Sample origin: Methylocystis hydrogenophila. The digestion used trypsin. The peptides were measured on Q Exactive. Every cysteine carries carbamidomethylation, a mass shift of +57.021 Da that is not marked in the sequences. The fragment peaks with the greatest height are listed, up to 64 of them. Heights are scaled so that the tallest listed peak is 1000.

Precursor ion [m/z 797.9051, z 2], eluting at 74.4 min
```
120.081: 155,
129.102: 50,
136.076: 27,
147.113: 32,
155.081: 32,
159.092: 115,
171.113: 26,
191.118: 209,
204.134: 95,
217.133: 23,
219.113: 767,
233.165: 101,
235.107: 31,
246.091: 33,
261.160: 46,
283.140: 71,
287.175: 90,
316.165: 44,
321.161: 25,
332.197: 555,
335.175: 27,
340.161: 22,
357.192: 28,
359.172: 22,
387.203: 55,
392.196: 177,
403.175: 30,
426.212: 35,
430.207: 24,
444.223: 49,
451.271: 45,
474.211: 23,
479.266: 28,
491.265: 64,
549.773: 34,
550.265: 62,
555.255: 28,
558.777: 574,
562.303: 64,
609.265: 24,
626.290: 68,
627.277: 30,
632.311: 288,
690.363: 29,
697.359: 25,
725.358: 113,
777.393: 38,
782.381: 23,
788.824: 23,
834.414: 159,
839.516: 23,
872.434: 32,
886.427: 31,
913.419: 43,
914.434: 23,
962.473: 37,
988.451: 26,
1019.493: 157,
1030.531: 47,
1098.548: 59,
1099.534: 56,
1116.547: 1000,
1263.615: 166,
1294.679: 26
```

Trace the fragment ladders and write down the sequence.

For the precursor at m/z 797.9051 in charge state 2+, the neutral mass is 1593.796 Da.

With water plus a proton (19.018) as the starting point, the y ladder from the C-terminus reads:
y1 147.113: +128.095 = K
y2 204.134: +57.021 = G
y3 335.175: +131.041 = M
y4 392.196: +57.021 = G
y5 491.265: +99.069 = V
y6 562.303: +71.038 = A
y7 690.363: +128.060 = Q
y8 777.393: +87.030 = S
y9 834.414: +57.021 = G
y10 962.473: +128.059 = Q
y11 1019.493: +57.020 = G
y12 1116.547: +97.054 = P
y13 1263.615: +147.068 = F
Step from the last y ion to MH+: 331.19 = an unassigned stretch

With a proton (1.007) as the starting point, the b ladder from the N-terminus reads:
b2 219.113: +218.106 = possibly A + F (order not shown)
b3 332.197: +113.084 = L/I
b4 479.266: +147.069 = F

From these steps alone: [gap 218.106]LFPGQGSQAVGMGK. Leu and Ile weigh the same, so both are written L.

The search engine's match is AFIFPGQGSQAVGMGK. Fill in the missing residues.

218.106 Da is AF, whose residues add up to 218.106.
The peptide's calculated mass is 1593.797 Da.

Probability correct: 0.99
Fragment annotation: immonium F at 120.081; y1-H2O at 129.102; y1 at 147.113; internal PG at 155.081; internal AV at 171.113; a2 at 191.118; y2 at 204.134; b2 at 219.113; internal FI-CO at 233.165; internal GMG at 246.091; internal FI at 261.160; internal PGQ at 283.140; b3 at 332.197; y3 at 335.175; internal PGQG at 340.161; internal AVGM at 359.172; y4 at 392.196; internal FPGQ at 430.207; a4 at 451.271; b4 at 479.266; y5 at 491.265; y12-H2O^2 at 549.773; y12-NH3^2 at 550.265; internal PGQGSQ at 555.255; y12^2 at 558.777; y6 at 562.303; y13^2 at 632.311; y7 at 690.363; y8 at 777.393; y9 at 834.414; y10 at 962.473; y11 at 1019.493; y12 at 1116.547; y13 at 1263.615